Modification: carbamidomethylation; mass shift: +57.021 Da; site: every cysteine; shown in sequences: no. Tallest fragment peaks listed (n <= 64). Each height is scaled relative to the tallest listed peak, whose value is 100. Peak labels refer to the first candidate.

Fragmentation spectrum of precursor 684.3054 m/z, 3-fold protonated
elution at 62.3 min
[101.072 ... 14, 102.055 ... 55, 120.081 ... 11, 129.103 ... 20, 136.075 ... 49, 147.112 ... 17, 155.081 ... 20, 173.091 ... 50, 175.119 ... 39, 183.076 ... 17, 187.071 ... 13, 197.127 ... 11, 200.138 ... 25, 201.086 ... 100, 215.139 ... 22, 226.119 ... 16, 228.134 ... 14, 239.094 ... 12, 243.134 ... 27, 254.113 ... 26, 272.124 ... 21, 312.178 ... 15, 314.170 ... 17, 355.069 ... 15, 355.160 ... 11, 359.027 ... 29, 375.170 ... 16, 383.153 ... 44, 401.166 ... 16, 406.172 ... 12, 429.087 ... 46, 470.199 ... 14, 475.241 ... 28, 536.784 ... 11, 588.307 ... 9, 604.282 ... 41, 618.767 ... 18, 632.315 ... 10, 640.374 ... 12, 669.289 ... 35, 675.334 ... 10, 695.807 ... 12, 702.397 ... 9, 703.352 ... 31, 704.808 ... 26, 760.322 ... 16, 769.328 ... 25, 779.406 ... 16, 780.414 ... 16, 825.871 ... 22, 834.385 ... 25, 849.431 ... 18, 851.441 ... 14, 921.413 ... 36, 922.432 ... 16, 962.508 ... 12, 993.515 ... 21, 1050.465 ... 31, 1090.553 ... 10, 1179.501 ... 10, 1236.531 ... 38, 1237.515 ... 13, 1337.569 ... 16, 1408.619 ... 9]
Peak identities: 175.12 = y1 +R, 312.18 = y2 +H, 475.24 = y3 +Y, 604.28 = y4 +E, 703.35 = y5 +V, 834.39 = y6 +M, 921.41 = y7 +S, 1050.47 = y8 +E, 1179.50 = y9 +E, 1236.53 = y10 +G, 618.77 = y10++, 1337.57 = y11 +T, 669.29 = y11++, 1408.62 = y12 +A, 704.81 = y12++, 769.33 = y13++ +E, 825.87 = y14++ +I, 201.09 = b2 +EA, 272.12 = b3 +A, 401.17 = b4 +E, 695.81 = y12-H2O++, 760.32 = y13-H2O++, 183.08 = b2-H2O, 254.11 = b3-H2O, 383.15 = b4-H2O, 102.06 = a1, 173.09 = a2, 187.07 = internal-GE, 215.14 = internal-EI-CO, 243.13 = internal-EI, 314.17 = internal-AEI, 136.08 = imm Y
Hits: {"EAAEIEATGEESMVEYHR": 0.99}
Modified residues: none; Molecular formula: C85H131N23O34S; Monoisotopic mass: 2049.8949 Da; Error: -0.3 ppm; Matched intensity: 65%; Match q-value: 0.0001; Order taken from the database: E1-A2

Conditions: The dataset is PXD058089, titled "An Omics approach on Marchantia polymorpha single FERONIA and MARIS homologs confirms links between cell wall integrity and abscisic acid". The sample was sourced from Marchantia polymorpha. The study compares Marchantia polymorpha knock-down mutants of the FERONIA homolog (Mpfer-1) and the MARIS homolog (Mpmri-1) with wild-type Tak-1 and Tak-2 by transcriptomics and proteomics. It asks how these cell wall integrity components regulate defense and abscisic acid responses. Recorded for this sample: run type: fraction series; material: thallus with rhizoids; pooled conditions: Tak-1, Tak-2, Mpfer-1, Mpmri-1; extract: strong cation exchange fractionation; fraction: SCX fraction 6. Proteolytic enzyme: trypsin. The mass spectrometer used was Q Exactive Plus, with HCD as the fragmentation method.